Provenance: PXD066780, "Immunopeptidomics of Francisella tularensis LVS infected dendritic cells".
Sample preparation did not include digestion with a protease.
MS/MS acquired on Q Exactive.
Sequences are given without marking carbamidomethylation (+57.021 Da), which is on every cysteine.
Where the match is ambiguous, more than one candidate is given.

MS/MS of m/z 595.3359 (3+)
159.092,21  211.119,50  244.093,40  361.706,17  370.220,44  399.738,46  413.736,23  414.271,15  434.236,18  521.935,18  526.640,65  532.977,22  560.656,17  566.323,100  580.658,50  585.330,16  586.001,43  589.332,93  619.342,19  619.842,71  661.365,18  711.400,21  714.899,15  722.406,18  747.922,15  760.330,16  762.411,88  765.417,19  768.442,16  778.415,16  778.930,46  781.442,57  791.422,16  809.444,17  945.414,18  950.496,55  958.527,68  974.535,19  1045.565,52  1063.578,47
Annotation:
434.236	y4
661.365	y6 +NI
762.411	y7 +T
958.527	y9 +PV
1045.565	y10 +S
714.899	y13^2 +QVR
778.930	y14^2 +Q
370.220	b6^2
413.736	b7^2 +S
619.342	b11^2
711.400	b13^2 +IA
211.119	b2-NH3
722.406	b6-NH3
361.706	b6-NH3^2
809.444	b7-NH3
589.332	prec-H2O^3
Candidates:
#1 ARQQVRSPVTNIARTS 99%
Modified residues: none; Elemental formula: C73H130N28O24; Theoretical neutral mass: 1782.9813 Da; Error: +2.6 ppm; Intensity explained: 42%; Backbone bonds with an ion: 9 of 15; Organism: Mus musculus; Neutral mass: 1782.986 Da